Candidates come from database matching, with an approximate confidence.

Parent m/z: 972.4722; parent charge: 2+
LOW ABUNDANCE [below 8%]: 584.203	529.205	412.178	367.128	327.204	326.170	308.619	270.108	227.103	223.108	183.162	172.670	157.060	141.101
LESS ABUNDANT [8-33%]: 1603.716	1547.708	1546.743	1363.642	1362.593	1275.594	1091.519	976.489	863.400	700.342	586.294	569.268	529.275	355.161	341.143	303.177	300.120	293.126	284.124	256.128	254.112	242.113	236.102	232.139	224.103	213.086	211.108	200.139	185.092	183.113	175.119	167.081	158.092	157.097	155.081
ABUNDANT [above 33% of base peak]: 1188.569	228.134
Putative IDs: {"LNIGPSSSPDIYNPE[+57.0215]AGR": "more likely than not"}
Measured neutral mass: 1942.930 Da
Explained peaks:
ion	m/z
internal GP	155.081
internal PS-CO	157.097
y1-NH3	158.092
internal PS-H2O	167.081
y1	175.119
internal PS	185.092
a2	200.139
b2-NH3	211.108
internal PD	213.086
internal GPS-H2O	224.103
b2	228.134
y2	232.139
internal GPS	242.113
internal PE[+57.0215]-CO	256.128
internal PE[+57.0215]	284.124
internal SPD	300.120
y3	303.177
internal PDI	326.170
internal PE[+57.0215]A	355.161
y5-NH3	569.268
y5	586.294
y6	700.342
y7	863.400
y8	976.489
y9	1091.519
y10	1188.569
y11	1275.594
y14	1546.743
y15	1603.716

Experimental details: Protease used: trypsin. Which fragmentation method? HCD.